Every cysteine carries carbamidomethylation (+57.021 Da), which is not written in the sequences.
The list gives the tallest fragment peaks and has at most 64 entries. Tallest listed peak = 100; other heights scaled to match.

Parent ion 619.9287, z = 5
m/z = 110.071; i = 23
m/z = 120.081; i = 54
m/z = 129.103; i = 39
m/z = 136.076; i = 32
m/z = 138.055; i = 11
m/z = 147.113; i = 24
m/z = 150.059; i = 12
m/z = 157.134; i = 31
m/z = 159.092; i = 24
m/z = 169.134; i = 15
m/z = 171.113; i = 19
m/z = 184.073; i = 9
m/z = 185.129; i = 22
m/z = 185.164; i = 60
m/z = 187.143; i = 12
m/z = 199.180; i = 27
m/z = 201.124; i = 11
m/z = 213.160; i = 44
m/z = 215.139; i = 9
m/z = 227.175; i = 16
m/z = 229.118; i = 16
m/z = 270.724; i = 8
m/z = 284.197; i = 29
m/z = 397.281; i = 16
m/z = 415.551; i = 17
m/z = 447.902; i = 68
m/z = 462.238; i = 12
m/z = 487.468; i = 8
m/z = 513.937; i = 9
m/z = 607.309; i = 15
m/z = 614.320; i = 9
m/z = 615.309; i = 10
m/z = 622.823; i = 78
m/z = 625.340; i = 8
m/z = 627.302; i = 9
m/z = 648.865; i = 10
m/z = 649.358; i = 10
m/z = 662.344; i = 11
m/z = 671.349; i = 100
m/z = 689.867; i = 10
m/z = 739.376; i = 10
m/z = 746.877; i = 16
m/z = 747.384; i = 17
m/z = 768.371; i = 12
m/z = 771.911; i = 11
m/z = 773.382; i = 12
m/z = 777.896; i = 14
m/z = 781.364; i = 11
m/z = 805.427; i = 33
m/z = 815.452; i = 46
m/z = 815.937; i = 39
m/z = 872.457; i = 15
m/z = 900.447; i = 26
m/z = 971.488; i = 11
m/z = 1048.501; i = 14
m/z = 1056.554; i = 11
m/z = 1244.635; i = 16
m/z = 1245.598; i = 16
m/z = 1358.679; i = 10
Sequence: LVALLDTLDRWIDETPPVDQPSRFGNK
Est. probability: 90%
PTMs: none
Molecular formula: C139H219N37O43
Precursor mass error: -0.5 ppm
Matched intensity: 63%
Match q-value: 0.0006
Species: Mus musculus
Fragment annotation: 147.113: y1, 805.427: y7, 1244.635: y11, 622.823: y11++, 415.551: y11+++, 671.349: y12++, 447.902: y12+++, 900.447: y16++, 213.160: b2, 284.197: b3, 397.281: b4, 648.865: b11++, 129.103: y1-H2O, 662.344: y12-H2O++, 185.164: a2, 157.134: internal-AL-CO, 171.113: internal-VA, 185.129: internal-AL, 187.143: internal-TL-CO, 199.180: internal-LL-CO, 201.124: internal-LD-CO, 215.139: internal-TL, 227.175: internal-LL, 229.118: internal-LD, 120.081: immonium F, 159.092: immonium W

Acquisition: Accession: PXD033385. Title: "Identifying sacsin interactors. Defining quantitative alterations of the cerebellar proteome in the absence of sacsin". The study's record names Homo sapiens and Mus musculus. The sample: strain: C57BL/6; material: cerebellum; genotype: Sacs knockout; extract: whole tissue lysate (8 M urea); method: Orbitrap Exploris 480. enzyme=trypsin. The fragments were produced by HCD.